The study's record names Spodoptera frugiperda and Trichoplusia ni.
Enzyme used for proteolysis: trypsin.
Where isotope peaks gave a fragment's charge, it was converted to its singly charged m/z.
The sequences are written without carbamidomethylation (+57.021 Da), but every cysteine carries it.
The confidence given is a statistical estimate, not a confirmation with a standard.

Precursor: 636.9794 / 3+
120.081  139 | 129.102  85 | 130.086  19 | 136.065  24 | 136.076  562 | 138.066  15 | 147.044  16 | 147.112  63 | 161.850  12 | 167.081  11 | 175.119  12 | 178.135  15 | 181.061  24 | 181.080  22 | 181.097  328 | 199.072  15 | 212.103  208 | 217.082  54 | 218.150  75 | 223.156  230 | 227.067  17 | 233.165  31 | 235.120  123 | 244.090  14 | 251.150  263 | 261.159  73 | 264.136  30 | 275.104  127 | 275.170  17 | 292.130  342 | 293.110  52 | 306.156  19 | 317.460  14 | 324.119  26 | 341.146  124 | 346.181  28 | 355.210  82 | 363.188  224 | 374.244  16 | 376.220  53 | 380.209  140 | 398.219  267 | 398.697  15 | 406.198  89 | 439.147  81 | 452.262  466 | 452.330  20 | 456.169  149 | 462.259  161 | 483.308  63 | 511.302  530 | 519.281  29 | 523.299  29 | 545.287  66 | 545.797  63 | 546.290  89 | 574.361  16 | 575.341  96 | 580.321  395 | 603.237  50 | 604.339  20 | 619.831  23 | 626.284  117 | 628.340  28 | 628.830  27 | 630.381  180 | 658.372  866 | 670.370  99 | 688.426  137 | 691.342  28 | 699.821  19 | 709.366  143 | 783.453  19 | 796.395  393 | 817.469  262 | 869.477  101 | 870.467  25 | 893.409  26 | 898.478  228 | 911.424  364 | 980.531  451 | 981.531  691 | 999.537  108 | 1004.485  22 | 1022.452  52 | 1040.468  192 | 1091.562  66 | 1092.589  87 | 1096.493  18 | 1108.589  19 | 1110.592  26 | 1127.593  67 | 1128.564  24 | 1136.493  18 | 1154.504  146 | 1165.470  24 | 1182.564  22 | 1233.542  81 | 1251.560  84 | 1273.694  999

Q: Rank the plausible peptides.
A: HIFIFPNEDSEGAPHAK
Probability correct: 99%

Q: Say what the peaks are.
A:
| m/z | ion |
|---|---|
| 120.081 | immonium F |
| 129.102 | y1-H2O |
| 130.086 | y1-NH3 |
| 147.112 | y1 |
| 199.072 | int. SE-H2O |
| 212.103 | int. PN |
| 217.082 | int. SE |
| 218.150 | y2 |
| 223.156 | a2 |
| 233.165 | int. IF-CO |
| 235.120 | int. PH |
| 251.150 | b2 |
| 261.159 | int. IF |
| 306.156 | int. APH |
| 341.146 | int. PNE |
| 346.181 | y7-H2O²⁺ |
| 355.210 | y3 |
| 374.244 | int. IFI |
| 380.209 | b3-H2O |
| 398.219 | b3 |
| 452.262 | y4 |
| 483.308 | a4 |
| 511.302 | b4 |
| 523.299 | y5 |
| 580.321 | y6 |
| 626.284 | y12²⁺ |
| 630.381 | a5 |
| 658.372 | b5 |
| 699.821 | y13²⁺ |
| 709.366 | y7 |
| 796.395 | y8 |
| 893.409 | y9-H2O |
| 911.424 | y9 |
| 1022.452 | y10-H2O |
| 1040.468 | y10 |
| 1136.493 | y11-H2O |
| 1154.504 | y11 |
| 1182.564 | b10-H2O |
| 1233.542 | y12-H2O |
| 1251.560 | y12 |

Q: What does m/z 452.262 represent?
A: Ion: y4. m/z: 452.262. Corresponds to the last 4 residues (PHAK), charge 1+.

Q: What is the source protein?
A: Origin recognition complex subunit 4 (LOC113504114, A0A7E5WMR3, Trichoplusia ni), residues 210 to 226.